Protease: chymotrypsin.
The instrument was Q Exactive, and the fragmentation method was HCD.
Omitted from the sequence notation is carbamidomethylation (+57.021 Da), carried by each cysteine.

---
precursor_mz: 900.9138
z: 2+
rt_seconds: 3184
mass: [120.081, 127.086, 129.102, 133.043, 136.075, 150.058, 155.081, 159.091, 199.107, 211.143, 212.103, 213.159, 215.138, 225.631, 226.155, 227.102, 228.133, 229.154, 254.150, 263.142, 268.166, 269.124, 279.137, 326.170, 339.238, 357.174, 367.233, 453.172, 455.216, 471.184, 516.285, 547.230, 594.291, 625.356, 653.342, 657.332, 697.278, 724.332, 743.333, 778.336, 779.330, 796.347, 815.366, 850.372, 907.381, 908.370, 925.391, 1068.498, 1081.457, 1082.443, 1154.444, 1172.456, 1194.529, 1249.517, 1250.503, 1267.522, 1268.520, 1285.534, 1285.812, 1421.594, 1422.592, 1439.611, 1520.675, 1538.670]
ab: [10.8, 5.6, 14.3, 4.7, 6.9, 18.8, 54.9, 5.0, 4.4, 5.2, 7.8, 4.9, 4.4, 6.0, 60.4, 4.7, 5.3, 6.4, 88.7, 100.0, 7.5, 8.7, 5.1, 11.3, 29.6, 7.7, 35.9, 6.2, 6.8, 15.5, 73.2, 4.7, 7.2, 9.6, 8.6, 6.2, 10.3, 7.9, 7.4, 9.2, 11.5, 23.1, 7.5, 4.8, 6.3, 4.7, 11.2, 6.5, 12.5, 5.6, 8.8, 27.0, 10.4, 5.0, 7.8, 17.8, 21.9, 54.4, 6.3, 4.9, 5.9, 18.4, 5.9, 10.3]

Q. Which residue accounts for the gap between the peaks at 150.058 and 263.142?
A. They sit 113.084 apart, and that matches leucine or isoleucine (L/I) (residue mass 113.084).

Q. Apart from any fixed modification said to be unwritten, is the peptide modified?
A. Nope.

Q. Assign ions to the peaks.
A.
150.06 → y1
263.14 → y2
516.29 → y5
471.18 → b5
697.28 → b7
796.35 → b8
925.39 → b9
1172.46 → b11
1285.53 → b12
1439.61 → b14
1538.67 → b15
453.17 → b5-H2O
778.34 → b8-H2O
907.38 → b9-H2O
908.37 → b9-NH3
1154.44 → b11-H2O
1267.52 → b12-H2O
1268.52 → b12-NH3
1421.59 → b14-H2O
1422.59 → b14-NH3
1520.68 → b15-H2O
127.09 → internal-GP-CO
155.08 → internal-GP
199.11 → internal-PE-CO
211.14 → internal-LP
212.10 → internal-PN
213.16 → internal-VI
227.10 → internal-PE
254.15 → internal-PGV
268.17 → internal-LPG
269.12 → internal-GPN
326.17 → internal-PEV
367.23 → internal-LPGV
455.22 → internal-PEVE
133.04 → Imm-C(cam)

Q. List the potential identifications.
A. SDGPNPEVESCLPGVIM
Confidence: confident, 99%
Close rivals: nothing close

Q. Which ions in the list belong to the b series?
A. b5, b7, b8, b9, b11, b12, b14 and b15.